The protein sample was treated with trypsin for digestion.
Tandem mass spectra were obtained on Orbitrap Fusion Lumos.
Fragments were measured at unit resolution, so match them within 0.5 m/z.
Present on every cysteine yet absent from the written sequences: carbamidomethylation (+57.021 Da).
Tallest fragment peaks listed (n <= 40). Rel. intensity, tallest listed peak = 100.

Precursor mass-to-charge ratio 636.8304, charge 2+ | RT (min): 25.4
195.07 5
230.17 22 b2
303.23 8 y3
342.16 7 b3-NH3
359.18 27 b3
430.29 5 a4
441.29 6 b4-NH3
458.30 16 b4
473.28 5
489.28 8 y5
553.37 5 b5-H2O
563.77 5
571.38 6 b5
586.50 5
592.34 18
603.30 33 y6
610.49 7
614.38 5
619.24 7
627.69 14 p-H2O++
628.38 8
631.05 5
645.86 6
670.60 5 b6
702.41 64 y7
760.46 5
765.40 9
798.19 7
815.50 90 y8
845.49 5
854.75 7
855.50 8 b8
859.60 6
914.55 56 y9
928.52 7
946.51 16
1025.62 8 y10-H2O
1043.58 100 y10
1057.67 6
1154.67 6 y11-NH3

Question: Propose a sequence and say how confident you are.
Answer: TQEVIVNADAGR
Confidence in the match: very strong

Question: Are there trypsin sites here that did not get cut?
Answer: No, none.

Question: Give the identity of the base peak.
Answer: Ion y10 is the peak at m/z 1043.58: the last 10 residues (EVIVNADAGR), charge 1+.